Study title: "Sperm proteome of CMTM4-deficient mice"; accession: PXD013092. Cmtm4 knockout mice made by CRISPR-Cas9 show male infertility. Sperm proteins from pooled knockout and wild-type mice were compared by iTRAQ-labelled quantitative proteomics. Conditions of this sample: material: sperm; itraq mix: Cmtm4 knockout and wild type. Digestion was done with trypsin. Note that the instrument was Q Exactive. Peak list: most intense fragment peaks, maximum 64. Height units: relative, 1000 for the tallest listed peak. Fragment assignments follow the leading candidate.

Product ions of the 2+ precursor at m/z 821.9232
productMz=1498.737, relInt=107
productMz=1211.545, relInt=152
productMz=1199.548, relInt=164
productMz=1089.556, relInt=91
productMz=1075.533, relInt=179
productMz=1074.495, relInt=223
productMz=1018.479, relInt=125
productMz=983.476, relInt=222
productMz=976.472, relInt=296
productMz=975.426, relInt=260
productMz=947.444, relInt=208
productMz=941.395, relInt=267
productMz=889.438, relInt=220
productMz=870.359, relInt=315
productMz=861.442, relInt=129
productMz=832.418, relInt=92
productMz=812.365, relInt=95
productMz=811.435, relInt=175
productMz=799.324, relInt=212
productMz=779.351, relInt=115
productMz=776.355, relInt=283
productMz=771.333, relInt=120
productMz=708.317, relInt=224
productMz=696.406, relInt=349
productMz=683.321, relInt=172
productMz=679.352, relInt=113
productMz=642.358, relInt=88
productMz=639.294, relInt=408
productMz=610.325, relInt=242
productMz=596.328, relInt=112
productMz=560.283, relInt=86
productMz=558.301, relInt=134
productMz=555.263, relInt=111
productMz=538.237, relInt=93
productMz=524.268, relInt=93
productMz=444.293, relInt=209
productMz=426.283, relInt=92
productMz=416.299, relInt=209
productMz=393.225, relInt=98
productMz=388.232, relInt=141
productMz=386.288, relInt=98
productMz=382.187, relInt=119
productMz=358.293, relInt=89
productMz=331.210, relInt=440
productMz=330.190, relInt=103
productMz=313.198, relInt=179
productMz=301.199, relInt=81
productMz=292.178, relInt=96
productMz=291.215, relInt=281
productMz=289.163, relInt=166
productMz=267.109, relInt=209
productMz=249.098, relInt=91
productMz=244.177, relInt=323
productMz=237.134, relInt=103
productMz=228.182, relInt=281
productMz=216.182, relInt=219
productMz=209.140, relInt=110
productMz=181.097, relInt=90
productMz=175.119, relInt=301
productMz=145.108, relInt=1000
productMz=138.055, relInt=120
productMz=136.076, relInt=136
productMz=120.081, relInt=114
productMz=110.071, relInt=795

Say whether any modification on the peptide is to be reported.
Yes, the peptide has an iTRAQ 4-plex tag on the N-terminus and an iTRAQ 4-plex tag on K9.

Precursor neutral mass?
The expression (m/z − 1.00728) × 2 evaluates to 1641.832 Da.

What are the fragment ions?
y4 696.406, y5 811.435, y7 983.476, y9 1199.548, b1 244.177, b2 331.210, b3 444.293, b7 832.418, b8 947.444, b9++ 610.325, b2-H2O 313.198, b3-H2O 426.283, b5-H2O 642.358, a1 216.182, a3 416.299, GDDK[iTRAQ4plex] internal 560.283, imm(Y) 136.076, cleaved tag 145.108

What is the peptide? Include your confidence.
- [iTRAQ4plex]-VSISEGDDK[iTRAQ4plex]IEY (0.99)

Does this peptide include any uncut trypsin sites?
The count is 1, after K9.